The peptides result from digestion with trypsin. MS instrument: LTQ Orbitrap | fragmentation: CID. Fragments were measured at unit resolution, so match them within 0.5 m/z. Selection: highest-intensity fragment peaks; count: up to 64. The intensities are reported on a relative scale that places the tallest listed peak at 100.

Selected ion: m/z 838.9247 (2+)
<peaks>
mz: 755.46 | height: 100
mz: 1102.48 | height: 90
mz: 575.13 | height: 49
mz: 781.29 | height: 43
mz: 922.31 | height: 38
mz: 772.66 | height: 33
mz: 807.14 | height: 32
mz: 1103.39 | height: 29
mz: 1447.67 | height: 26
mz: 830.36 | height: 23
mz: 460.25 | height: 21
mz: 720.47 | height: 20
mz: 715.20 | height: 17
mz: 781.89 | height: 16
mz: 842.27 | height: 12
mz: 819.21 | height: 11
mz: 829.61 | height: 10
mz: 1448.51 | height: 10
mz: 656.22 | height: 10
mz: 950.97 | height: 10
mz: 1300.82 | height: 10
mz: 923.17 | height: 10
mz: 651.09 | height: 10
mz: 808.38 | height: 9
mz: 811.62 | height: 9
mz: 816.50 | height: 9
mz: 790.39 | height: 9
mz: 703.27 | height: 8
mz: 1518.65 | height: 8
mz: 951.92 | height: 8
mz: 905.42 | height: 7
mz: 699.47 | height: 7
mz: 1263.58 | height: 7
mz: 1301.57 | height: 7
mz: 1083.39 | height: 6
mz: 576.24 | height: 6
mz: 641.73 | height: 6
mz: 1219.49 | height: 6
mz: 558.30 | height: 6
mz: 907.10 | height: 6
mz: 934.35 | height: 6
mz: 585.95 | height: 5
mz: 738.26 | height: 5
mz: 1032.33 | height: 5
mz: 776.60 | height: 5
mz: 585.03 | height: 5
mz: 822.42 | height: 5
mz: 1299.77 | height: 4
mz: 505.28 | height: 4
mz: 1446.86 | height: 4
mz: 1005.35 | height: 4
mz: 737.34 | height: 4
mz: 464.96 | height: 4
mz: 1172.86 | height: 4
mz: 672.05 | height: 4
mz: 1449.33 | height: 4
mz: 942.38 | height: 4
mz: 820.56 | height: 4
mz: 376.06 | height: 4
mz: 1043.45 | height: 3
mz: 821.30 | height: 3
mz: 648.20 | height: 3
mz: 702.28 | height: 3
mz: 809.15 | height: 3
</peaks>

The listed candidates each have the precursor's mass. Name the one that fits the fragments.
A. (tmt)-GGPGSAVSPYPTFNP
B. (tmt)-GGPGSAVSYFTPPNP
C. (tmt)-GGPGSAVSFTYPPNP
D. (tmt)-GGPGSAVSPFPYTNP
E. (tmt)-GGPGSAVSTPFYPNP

(A)

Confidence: almost certain, 99%
Peak assignments:
y(4)-18: 460.25
y(5)-17: 558.30
y(5): 575.13
y(5)+i: 576.24
b(5): 585.03
b(6): 656.22
b(7)-18: 737.34
y(6): 738.26
b(7): 755.46
parent-18(2+): 829.61
b(8): 842.27
y(8)-17: 905.42
y(8): 922.31
y(8)+i: 923.17
b(10): 1102.48
b(10)+i: 1103.39
y(12)-17: 1219.49
b(12): 1300.82
b(13): 1447.67
b(13)+i: 1448.51